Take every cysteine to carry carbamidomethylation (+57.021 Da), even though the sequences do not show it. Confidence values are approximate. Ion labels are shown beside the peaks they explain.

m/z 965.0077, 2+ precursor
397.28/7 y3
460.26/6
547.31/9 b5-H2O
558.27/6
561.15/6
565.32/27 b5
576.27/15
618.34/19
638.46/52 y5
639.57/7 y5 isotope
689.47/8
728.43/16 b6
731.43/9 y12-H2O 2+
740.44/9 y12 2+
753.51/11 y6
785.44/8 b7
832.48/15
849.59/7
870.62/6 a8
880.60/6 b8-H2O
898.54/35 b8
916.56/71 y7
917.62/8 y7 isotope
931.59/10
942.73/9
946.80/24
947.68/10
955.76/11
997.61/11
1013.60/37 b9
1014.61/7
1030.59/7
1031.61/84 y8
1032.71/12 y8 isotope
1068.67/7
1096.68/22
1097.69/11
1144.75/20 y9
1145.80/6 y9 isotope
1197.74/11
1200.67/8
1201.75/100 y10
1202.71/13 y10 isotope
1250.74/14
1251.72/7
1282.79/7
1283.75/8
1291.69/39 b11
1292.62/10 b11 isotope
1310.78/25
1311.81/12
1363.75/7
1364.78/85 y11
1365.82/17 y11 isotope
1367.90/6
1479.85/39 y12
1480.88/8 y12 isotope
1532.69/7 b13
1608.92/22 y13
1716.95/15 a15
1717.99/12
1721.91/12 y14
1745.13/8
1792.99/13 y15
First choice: K[Label:13C(6)15N(2)]ALEDYGIDYDQIIVR[Label:13C(6)15N(4)] (prob. 0.99)
Elemental formula: C74[13C]12H135N15[15N]6O28; Share of listed intensity explained: 71%; Source protein: Universal stress protein family protein (NWMN_1600, A0A0H3K8R0); Protein's organism: Staphylococcus aureus; Measured neutral mass: 1928.001 Da

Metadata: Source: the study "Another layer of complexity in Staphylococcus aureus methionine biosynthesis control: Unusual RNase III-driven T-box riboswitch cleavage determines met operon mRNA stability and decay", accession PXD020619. Material from Staphylococcus aureus subsp. aureus str. Newman was analysed. Conditions of this sample: strain: Newman; material: cells; medium: chemically defined medium without methionine; treatment: methionine addition after methionine deprivation; dose: 10 mM methionine. Proteolytic enzyme: trypsin. The fragment scans are low resolution (about ±0.5 m/z).